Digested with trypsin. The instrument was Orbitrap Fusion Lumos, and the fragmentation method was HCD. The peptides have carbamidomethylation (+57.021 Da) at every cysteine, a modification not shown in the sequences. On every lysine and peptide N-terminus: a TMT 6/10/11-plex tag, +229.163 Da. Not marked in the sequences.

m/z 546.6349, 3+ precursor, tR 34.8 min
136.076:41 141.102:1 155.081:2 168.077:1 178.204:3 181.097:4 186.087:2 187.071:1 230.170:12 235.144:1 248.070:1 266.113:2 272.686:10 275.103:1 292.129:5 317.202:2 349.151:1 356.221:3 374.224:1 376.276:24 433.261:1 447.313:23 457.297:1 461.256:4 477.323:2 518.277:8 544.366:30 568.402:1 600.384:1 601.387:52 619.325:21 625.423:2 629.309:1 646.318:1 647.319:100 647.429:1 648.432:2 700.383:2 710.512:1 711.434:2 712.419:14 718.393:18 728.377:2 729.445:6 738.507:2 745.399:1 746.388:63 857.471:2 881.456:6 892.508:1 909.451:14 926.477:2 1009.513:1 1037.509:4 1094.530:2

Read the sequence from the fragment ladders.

The neutral mass calculated from the precursor m/z 546.6349 and charge 3+ is 1636.883 Da.

y-ion ladder, read starting at the C-terminus, from H2O plus a proton (19.018):
y1 376.276: +357.258 = K(+229.16)
y2 447.313: +71.037 = A
y3 544.366: +97.053 = P
y4 601.387: +57.021 = G
y5 729.445: +128.058 = Q
y6 892.508: +163.063 = Y
MH+ exceeds the last y ion by 745.38, corresponding to residues not identified by this step

Reading the b ions from the N-terminus, with a proton (1.007) as the start:
b1 317.202: +316.195 = S with the terminal +229.16
b2 374.224: +57.022 = G
b3 461.256: +87.032 = S
b4 518.277: +57.021 = G
b5 647.319: +129.042 = E
b6 746.388: +99.069 = V
b7 909.451: +163.063 = Y
b8 1037.509: +128.058 = Q
b9 1094.530: +57.021 = G
From the last b ion to the whole peptide (MH+ - H2O): 525.35 = residues not identified by this step

Matched to SGSGEVYQGPAK, 1636.883 Da calc.

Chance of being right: 99%
Peak annotations: immonium Y 136.076 | internal-GP 155.081 | internal-QG 186.087 | internal-GE 187.071 | intact tag 230.170 | y3²⁺ 272.686 | internal-YQ 292.129 | b1 317.202 | internal-YQG 349.151 | b2 374.224 | y1 376.276 | a3 433.261 | y2 447.313 | b3 461.256 | b4 518.277 | y3 544.366 | y4 601.387 | a5 619.325 | b5-H2O 629.309 | b5 647.319 | y5-NH3 712.419 | a6 718.393 | b6-H2O 728.377 | y5 729.445 | b6 746.388 | a7 881.456 | y6 892.508 | b7 909.451 | a8 1009.513 | b8 1037.509 | b9 1094.530